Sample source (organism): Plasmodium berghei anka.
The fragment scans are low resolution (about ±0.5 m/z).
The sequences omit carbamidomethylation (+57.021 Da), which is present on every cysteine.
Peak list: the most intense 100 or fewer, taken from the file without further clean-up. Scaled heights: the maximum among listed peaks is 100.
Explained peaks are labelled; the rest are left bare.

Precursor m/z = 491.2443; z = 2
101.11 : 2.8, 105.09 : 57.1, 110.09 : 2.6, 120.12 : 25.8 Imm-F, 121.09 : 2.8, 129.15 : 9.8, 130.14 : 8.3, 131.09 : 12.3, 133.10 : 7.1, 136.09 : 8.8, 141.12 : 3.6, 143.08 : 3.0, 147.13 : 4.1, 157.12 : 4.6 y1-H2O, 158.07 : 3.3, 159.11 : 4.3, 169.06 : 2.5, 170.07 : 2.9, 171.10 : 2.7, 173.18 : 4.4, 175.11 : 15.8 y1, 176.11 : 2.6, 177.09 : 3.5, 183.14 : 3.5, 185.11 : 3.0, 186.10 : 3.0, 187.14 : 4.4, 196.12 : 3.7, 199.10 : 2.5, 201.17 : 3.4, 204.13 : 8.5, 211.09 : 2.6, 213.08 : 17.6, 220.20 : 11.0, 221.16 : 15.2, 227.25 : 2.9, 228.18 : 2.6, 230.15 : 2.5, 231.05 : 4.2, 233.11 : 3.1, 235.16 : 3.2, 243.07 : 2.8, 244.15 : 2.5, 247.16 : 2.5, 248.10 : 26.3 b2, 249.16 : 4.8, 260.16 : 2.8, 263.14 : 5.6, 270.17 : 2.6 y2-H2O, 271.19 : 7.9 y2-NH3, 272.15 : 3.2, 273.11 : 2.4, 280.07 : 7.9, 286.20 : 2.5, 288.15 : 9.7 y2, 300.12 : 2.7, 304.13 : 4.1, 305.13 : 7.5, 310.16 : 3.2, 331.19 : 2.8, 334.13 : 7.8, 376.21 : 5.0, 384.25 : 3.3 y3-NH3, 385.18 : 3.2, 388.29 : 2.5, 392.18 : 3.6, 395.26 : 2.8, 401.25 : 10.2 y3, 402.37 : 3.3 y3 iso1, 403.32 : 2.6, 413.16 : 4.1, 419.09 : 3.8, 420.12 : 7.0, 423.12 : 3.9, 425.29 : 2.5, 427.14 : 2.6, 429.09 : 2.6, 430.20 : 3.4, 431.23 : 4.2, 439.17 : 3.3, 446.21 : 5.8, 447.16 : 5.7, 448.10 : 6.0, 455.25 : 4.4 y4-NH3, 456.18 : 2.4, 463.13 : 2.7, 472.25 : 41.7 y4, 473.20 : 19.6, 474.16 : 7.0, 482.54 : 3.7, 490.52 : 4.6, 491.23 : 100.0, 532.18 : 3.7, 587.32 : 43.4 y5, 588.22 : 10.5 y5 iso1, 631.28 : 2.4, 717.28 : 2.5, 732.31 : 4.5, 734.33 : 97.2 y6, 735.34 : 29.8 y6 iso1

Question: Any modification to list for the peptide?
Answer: Modifications to report: none.

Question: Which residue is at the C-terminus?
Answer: Arginine, written R.

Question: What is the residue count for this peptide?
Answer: It has 8 residues.

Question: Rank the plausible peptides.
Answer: SCFDAILR - confident

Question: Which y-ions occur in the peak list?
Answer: y1, y2, y3, y4, y5 and y6.

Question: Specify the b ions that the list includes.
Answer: b2.

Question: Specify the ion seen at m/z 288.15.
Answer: Peak at m/z 288.15, assigned y2: the last 2 residues (LR), charge 1+.